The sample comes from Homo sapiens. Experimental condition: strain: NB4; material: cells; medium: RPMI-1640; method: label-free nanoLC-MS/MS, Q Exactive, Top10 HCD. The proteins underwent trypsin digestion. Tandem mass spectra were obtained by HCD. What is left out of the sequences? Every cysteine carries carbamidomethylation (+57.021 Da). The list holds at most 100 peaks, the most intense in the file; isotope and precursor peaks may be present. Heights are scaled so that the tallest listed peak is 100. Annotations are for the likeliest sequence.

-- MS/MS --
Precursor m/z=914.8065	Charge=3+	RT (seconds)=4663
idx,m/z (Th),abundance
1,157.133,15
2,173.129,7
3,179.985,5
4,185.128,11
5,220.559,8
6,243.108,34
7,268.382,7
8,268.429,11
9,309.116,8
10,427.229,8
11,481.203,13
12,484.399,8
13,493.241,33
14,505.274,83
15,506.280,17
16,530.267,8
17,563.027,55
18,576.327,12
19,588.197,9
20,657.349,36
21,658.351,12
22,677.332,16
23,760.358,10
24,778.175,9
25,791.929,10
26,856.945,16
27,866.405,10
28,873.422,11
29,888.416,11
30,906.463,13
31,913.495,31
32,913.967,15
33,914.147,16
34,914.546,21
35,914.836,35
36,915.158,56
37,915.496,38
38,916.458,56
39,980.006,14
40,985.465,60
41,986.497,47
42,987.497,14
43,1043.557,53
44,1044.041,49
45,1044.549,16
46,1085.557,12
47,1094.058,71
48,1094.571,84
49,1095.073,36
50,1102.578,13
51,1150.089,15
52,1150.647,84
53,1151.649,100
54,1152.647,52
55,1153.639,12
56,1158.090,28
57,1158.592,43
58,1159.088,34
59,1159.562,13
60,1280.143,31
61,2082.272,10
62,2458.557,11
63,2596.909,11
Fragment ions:
| m/z | ion |
|---|---|
| 505.274 | y4 |
| 677.332 | y6 |
| 888.416 | y8 |
| 985.465 | y9 |
| 493.241 | y9 2+ |
| 791.929 | y14 2+ |
| 1043.557 | y19 2+ |
| 1094.058 | y20 2+ |
| 1158.090 | y21 2+ |
| 185.128 | b2 |
| 427.229 | b4 |
| 1159.562 | b11 |
| 1085.557 | y20-NH3 2+ |
| 157.133 | a2 |
| 481.203 | internal PPNGD |
| 506.280 | y4 iso1 |
| 1158.592 | y21 2+ iso1 |
| 1159.088 | y21 2+ iso2 |
Leading candidate: AINQQTGAFVEISRQLPPNGDPNFK as its M+1 isotope (90%)
Molecular formula: C121H189N35O38
Intensity explained: 31%
Bond coverage: 9 of 24
Protein: Far upstream element-binding protein 2 (KHSRP, Q92945)
Location: 449-473
Taxon: Homo sapiens
Residues whose order the peaks leave open: A1-I2, N3-Q4, G7-E11, I12-L16, P18-N19, G20-D21, P22-K25